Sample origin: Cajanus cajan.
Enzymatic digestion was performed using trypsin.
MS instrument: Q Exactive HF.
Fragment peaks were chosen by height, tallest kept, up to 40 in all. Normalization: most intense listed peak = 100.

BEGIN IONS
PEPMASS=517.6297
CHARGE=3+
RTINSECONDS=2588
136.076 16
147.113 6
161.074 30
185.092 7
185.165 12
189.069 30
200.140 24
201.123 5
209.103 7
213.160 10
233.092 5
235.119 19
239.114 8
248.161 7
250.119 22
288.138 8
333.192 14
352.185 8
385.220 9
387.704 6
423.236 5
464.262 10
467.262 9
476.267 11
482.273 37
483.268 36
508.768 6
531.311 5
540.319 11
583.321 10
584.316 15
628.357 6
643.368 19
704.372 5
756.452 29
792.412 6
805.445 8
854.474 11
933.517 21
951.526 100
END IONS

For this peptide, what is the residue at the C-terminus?
K = lysine.

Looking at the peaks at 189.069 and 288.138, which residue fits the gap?
The spacing comes out at 99.069. That corresponds to valine (V), residue mass 99.068.

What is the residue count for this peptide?
It contains 15 residues.

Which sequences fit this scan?
#1 GMVLAKPGTITPHTK [secure, 99%]

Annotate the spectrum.
y1 (147.113); a2 (161.074); int. VL-CO (185.165); b2 (189.069); int. AK (200.140); int. VL (213.160); int. PH (235.119); int. HT (239.114); y2 (248.161); b3 (288.138); y3 (385.220); y4-H2O (464.262); y9-H2O^2 (467.262); y9^2 (476.267); y4 (482.273); y10-H2O^2 (531.311); y10^2 (540.319); y5 (583.321); y8 (854.474); y9-H2O (933.517); y9 (951.526)

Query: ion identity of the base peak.
The ion observed at m/z 951.526 is y9. It represents the last 9 residues (PGTITPHTK), charge 1+.

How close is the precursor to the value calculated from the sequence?
Taking 517.6290 as the calculated m/z, the error equals +1.4 ppm.